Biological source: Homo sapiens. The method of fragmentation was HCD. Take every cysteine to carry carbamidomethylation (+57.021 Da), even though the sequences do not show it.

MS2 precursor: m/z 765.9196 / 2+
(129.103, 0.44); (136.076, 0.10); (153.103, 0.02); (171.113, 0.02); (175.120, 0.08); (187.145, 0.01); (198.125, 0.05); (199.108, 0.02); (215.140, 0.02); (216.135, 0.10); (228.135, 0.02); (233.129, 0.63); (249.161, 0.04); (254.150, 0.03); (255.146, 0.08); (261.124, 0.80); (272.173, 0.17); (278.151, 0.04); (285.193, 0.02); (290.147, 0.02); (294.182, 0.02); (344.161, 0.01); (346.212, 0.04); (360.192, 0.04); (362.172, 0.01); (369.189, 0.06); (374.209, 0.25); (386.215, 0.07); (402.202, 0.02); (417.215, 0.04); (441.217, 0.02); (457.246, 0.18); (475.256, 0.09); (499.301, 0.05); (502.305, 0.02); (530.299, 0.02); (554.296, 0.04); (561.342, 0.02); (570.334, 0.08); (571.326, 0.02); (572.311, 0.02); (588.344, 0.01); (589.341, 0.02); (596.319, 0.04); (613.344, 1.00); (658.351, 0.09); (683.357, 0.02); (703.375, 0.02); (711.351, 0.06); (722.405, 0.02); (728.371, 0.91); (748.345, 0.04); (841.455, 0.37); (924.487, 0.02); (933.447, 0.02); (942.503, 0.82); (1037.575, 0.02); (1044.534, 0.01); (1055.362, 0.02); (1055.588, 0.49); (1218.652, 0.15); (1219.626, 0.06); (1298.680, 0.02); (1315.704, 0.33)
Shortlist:
  SKPYITIN(+0.98)NLNPR [99%]
Molecular formula: C68H111N19O21; Monoisotopic mass: 1529.8202 Da; Protein match: Pregnancy-specific beta-1-glycoprotein 4 (PSG4, Q00888); Residues: 240-252; Species: Homo sapiens
Assignments: y1 +R at 175.120, y2 +P at 272.173, y3 +N at 386.215, y4 +L at 499.301, y5 +N at 613.344, y6 +N(+0.98) at 728.371, y7 +I at 841.455, y8 +T at 942.503, y9 +I at 1055.588, y10 +Y at 1218.652, y11 +P at 1315.704, y11++ at 658.351, y12++ +K at 722.405, b2 +SK at 216.135, b5 +PYI at 589.341, y2-NH3 at 255.146, y3-NH3 at 369.189, y5-NH3 at 596.319, y6-NH3 at 711.351, y8-H2O at 924.487, y9-H2O at 1037.575, y11-NH3 at 1298.680, b2-H2O at 198.125, b2-NH3 at 199.108, b5-H2O at 571.326, b5-NH3 at 572.311, a3 at 285.193, a5 at 561.342, int(IT-CO) at 187.145, int(IT) at 215.140, int(NL) at 228.135, int(PY-CO) at 233.129, int(PY) at 261.124, int(PYI) at 374.209, int(PYIT) at 475.256, int(KPYI) at 502.305, int(PYITI) at 588.344, imm. Y at 136.076